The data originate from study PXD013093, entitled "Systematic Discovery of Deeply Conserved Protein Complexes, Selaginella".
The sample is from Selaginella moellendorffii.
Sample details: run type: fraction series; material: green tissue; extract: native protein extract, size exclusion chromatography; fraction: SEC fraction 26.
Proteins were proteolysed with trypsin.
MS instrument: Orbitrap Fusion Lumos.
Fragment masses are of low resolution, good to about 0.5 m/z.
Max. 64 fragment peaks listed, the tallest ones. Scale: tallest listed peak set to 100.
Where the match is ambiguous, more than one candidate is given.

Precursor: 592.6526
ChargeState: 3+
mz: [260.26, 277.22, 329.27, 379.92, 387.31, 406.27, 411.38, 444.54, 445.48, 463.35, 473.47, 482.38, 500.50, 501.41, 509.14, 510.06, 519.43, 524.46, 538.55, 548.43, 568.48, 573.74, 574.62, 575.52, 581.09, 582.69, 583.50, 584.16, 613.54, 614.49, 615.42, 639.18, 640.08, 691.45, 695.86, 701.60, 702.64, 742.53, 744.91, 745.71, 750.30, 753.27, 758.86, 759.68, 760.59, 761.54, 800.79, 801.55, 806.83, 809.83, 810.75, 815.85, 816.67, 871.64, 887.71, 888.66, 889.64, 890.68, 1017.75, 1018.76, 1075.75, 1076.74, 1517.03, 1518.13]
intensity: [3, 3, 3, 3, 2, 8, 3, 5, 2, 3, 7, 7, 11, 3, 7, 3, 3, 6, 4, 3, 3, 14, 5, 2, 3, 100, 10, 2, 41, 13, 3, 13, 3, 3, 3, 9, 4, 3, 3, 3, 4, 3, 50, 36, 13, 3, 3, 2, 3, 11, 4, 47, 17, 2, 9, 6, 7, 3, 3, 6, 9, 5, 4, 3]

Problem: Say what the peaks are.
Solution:
260.26 → y2 +IK
473.47 → y4 +NV
701.60 → y6 +LD
379.92 → y7 2+ +G
887.71 → y8 +E
444.54 → y8 2+
509.14 → y9 2+ +E
582.69 → y10 2+ +F
639.18 → y11 2+ +I
753.27 → y13 2+ +DL
809.83 → y14 2+ +L
387.31 → b4
500.50 → b5 +L
613.54 → b6 +I
889.64 → b8 +FE
1018.76 → b9 +E
1075.75 → b10 +G
538.55 → b10 2+
1517.03 → b14
815.85 → b15 2+ +I
573.74 → y10-H2O 2+
482.38 → b5-H2O
742.53 → b7-H2O
871.64 → b8-H2O
758.86 → b14 2+ or y7
501.41 → b5 isotope
614.49 → b6 isotope
702.64 → y6 isotope
888.66 → y8 isotope
890.68 → b8 isotope
1076.74 → b10 isotope
1518.13 → b14 isotope

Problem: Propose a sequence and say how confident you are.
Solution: ASLDLIFEEGLDNVIK 0.99